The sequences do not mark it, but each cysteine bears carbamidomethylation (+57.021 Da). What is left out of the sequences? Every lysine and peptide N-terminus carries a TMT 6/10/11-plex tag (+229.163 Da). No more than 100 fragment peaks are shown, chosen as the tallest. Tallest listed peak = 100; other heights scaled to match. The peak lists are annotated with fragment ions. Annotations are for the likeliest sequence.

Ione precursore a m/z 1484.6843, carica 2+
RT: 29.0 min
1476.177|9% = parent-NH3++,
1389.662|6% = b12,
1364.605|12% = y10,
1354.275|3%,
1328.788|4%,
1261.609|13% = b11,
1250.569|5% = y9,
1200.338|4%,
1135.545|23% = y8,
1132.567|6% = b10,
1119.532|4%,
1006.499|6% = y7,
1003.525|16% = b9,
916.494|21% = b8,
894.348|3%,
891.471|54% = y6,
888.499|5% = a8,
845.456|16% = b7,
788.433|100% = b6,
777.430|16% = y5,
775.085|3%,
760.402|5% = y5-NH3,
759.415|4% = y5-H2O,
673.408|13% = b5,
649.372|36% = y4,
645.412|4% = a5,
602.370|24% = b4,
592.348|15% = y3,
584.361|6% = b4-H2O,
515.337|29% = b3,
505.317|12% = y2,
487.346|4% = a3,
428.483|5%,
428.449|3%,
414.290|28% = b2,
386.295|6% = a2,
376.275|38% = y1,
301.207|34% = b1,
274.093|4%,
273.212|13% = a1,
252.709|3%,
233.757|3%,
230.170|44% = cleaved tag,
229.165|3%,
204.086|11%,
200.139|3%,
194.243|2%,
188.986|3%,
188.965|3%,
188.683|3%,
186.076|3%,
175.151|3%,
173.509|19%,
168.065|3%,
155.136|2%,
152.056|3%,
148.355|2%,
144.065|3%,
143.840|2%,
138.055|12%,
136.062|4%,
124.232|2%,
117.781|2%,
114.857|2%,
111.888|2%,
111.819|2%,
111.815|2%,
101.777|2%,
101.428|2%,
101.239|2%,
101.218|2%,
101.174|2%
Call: ALTSADGASEEQSQNDEDNQGSEK 0.99
Modifications: only the fixed ones | Formula: C112[13C]8H192N32[15N]2O53 | Precursor mass error: -1.4 ppm | Intensity explained: 81% | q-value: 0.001 | Species: Homo sapiens | Residues the ladder does not order: S13-Q14

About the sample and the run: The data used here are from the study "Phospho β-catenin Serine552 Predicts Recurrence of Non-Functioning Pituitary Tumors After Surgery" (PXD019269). The analysed material came from Homo sapiens. Conditions of this sample: material: pituitary tumour tissue; clinical group: non-functioning pituitary tumour; extract: TiO2 phosphopeptide enrichment; tmt channels: non-invasive/non-recurrent (126), invasive (127, 129), recurrent (130); fraction: bRPLC fraction 9. The proteins were cleaved with trypsin. Which instrument and fragmentation? LTQ Orbitrap and HCD.